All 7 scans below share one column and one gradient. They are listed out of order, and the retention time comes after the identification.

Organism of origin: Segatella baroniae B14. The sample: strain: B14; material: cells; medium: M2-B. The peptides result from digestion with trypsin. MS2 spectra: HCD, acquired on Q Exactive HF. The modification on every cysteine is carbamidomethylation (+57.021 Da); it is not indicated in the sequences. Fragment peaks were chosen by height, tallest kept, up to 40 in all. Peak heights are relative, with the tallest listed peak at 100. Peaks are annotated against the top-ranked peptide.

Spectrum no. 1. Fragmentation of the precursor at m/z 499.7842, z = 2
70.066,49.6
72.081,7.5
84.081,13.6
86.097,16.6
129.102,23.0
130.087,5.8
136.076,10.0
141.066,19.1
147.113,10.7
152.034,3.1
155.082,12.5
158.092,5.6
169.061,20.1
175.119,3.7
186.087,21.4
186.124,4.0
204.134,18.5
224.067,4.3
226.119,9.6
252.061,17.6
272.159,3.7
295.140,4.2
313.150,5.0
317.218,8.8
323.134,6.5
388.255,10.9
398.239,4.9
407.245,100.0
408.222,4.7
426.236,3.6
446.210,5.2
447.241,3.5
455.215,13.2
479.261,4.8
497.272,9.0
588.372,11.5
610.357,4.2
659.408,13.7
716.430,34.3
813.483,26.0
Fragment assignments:
70.066,immonium P
84.081,immonium K-NH3
86.097,immonium L/I
129.102,y1-H2O
130.087,y1-NH3
147.113,y1
155.082,internal PG
158.092,a2
169.061,b2-NH3
186.087,b2
186.124,y2-H2O
204.134,y2
226.119,internal PGA
272.159,internal ASI
313.150,internal PGAS
317.218,y3
323.134,b4-NH3
388.255,y4
398.239,y9-H2O++
407.245,y9++
426.236,internal PGASI
497.272,internal PGASIA
588.372,y6
659.408,y7
716.430,y8
813.483,y9
Likeliest peptide: ANPGASIALGK (almost certain)
Recorded at 43.1 min

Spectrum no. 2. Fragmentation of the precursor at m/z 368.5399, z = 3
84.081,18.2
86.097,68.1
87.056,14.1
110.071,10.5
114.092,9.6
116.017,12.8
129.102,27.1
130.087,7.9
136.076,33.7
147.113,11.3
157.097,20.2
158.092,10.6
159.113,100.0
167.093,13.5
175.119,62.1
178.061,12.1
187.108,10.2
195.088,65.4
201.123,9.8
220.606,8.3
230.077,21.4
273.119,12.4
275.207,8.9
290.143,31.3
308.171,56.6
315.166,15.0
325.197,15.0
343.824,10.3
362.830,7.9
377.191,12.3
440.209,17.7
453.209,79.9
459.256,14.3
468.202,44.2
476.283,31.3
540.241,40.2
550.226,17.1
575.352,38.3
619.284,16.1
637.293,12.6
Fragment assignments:
84.081,immonium K-NH3
86.097,immonium L/I
87.056,immonium N
129.102,y1-H2O
130.087,y1-NH3
147.113,y1
159.113,a2
187.108,b2
230.077,internal GGD
275.207,y2
459.256,y9++
476.283,y4
575.352,y5
Likeliest peptide: SVGGDIVSNKK (almost certain)
Recorded at 30.3 min

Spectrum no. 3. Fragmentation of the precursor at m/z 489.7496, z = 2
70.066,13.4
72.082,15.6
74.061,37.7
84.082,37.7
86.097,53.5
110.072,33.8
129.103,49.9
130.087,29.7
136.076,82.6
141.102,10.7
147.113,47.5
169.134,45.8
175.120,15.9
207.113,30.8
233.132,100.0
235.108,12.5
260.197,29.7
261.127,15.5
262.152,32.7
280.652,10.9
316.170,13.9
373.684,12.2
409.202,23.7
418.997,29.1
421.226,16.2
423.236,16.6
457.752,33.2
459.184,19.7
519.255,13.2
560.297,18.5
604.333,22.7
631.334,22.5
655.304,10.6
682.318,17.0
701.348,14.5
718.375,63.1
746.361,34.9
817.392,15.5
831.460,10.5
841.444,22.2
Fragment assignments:
84.082,immonium K-NH3
86.097,immonium L/I
129.103,y1-H2O
130.087,y1-NH3
147.113,y1
233.132,a2
260.197,y2
261.127,b2
457.752,p-CH4SO++
459.184,internal NSQE
604.333,y5
655.304,b6-CH4SO
701.348,y6-NH3
718.375,y6
831.460,y7
Likeliest peptide: M[Oxidation]INSQEIK (almost certain)
Looks chimeric with: YADAHTFR (2+, m/z 490.73): y1 175.120, b2 235.108, y3 423.236, y4 560.297, y5 631.334, y6 746.361, y7 817.392
Recorded at 30.9 min

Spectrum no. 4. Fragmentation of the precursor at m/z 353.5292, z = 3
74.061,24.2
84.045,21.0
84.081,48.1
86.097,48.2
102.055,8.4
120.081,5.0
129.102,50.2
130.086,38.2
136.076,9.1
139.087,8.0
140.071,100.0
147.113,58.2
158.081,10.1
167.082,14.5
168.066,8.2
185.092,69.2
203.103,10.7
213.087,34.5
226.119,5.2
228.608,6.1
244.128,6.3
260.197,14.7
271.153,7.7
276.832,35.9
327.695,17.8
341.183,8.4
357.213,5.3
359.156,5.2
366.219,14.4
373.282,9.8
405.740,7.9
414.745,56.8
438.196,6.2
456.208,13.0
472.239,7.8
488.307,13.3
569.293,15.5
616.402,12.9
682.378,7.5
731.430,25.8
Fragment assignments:
74.061,y1++
84.045,immonium E-H2O
84.081,immonium K-NH3
86.097,immonium L/I
102.055,a1
129.102,y1-H2O
130.086,y1-NH3
147.113,y1
203.103,a2
213.087,b2-H2O
244.128,internal DK
260.197,y2
276.832,y7+++
341.183,internal PDK
357.213,y6-H2O++
359.156,internal DKD
366.219,y6++
373.282,y3
405.740,y7-H2O++
414.745,y7++
456.208,internal PDKD
472.239,internal DKDL
488.307,y4
569.293,internal PDKDL
616.402,y5
682.378,internal PDKDLI
731.430,y6
Likeliest peptide: ETPDKDLIK (almost certain)
Recorded at 35.6 min

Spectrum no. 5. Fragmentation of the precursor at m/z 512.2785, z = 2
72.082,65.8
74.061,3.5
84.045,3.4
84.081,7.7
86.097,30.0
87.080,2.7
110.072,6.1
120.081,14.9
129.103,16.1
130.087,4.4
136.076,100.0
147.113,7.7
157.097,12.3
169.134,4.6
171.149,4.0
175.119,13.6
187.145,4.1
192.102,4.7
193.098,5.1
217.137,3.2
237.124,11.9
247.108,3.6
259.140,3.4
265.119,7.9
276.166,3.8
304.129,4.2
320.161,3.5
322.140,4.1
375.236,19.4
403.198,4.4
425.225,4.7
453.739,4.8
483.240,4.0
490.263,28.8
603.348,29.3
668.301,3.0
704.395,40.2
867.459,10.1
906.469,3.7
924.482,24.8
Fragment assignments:
72.082,immonium V
74.061,immonium T
86.097,immonium L/I
129.103,a2
136.076,immonium Y
157.097,b2
175.119,y1
237.124,y4-NH3++
247.108,internal YT-H2O
259.140,y2-NH3
265.119,internal YT
276.166,y2
304.129,internal GYT-H2O
320.161,b3
322.140,internal GYT
375.236,y3
403.198,b4-H2O
425.225,y7-H2O++
453.739,y8-H2O++
490.263,y4
603.348,y5
704.395,y6
867.459,y7
906.469,y8-H2O
924.482,y8
Likeliest peptide: VGYTIDVTR (almost certain)
Recorded at 50.5 min

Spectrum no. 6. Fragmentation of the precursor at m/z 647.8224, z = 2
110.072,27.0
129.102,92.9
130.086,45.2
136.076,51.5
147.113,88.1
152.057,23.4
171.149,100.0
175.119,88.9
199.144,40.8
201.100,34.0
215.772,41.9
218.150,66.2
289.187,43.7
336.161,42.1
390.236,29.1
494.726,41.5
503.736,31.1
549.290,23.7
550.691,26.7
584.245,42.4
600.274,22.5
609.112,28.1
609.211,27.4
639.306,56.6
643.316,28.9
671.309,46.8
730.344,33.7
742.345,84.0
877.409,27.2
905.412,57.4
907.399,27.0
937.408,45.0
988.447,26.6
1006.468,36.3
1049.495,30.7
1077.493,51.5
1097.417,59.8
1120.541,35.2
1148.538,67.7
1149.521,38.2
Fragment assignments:
129.102,y1-H2O
130.086,y1-NH3
136.076,immonium Y
147.113,y1
218.150,y2
289.187,y3
336.161,b6++
390.236,y4
494.726,b9-H2O++
503.736,b9++
600.274,b5
639.306,p-NH3++
643.316,a6
671.309,b6
742.345,b7
905.412,b8
988.447,b9-H2O
1006.468,b9
1049.495,a10
1077.493,b10
1120.541,y11-H2O
1148.538,b11
Likeliest peptide: RDEAQAAYTAAK (almost certain)
Recorded at 28.8 min

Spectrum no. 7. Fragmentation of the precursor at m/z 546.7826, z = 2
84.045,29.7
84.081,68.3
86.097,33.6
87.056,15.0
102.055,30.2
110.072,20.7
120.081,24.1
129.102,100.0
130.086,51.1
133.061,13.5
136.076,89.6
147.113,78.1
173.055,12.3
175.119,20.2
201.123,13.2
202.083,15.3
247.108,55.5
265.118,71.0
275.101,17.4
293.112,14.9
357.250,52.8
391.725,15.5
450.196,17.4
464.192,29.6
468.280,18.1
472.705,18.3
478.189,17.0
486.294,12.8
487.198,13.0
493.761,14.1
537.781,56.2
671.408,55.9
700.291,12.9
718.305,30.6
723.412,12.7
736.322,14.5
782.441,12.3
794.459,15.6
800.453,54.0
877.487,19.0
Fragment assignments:
84.045,immonium E-H2O
84.081,immonium K-NH3
86.097,immonium L/I
102.055,a1
129.102,y1-H2O
130.086,y1-NH3
136.076,immonium Y
147.113,y1
265.118,a2
275.101,b2-H2O
293.112,b2
357.250,y3
391.725,y7-H2O++
468.280,y4-H2O
486.294,y4
537.781,p-H2O++
671.408,y6
718.305,b6-H2O
736.322,b6
782.441,y7-H2O
800.453,y7
Likeliest peptide: EYEGKEPLK (almost certain)
Recorded at 29.0 min